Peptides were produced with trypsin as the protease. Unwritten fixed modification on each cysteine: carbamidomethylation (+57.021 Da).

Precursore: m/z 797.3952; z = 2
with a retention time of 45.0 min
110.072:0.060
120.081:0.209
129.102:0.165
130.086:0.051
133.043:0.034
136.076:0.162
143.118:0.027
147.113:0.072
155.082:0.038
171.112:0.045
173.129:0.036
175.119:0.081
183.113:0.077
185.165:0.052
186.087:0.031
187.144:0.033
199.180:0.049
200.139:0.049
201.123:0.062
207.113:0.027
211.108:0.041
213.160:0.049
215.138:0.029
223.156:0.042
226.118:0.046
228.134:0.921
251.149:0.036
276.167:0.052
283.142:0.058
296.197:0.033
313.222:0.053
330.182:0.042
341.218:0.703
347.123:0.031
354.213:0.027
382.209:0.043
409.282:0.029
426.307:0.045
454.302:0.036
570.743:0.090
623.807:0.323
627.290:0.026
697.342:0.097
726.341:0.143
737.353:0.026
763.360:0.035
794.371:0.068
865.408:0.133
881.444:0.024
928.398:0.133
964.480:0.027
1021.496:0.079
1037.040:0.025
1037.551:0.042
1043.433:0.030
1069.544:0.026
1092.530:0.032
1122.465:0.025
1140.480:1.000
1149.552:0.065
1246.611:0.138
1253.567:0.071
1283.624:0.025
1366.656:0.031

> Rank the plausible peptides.
VTFPGAGVAGICTSEK
Probability correct: 90%

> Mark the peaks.
228.134 int(AGV) | 341.218 int(VAGI) | 623.807 y13^2+ | 120.081 immonium F | 129.102 y1-H2O | 1246.611 y13 | 865.408 y8 | 697.342 y14^2+ | 1021.496 y10 | 183.113 b2-H2O | 147.113 y1 | 794.371 y7 | 1149.552 y12 | 201.123 b2 | 283.142 int(PGAG) | 130.086 y1-NH3 | 226.118 int(PGA) | 382.209 int(PGAGV) | 330.182 b3-H2O | 173.129 a2 | 133.043 immonium C(cam) | 1092.530 y11 | 186.087 int(GAG) | 964.480 y9 | 737.353 y6

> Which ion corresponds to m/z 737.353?
The ion y6 gives the peak at m/z 737.353; it corresponds to the last 6 residues (ICTSEK), charge 1+.

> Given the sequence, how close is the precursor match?
With a calculated m/z of 797.4007, the error comes to -6.9 ppm.

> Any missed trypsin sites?
The peptide contains none.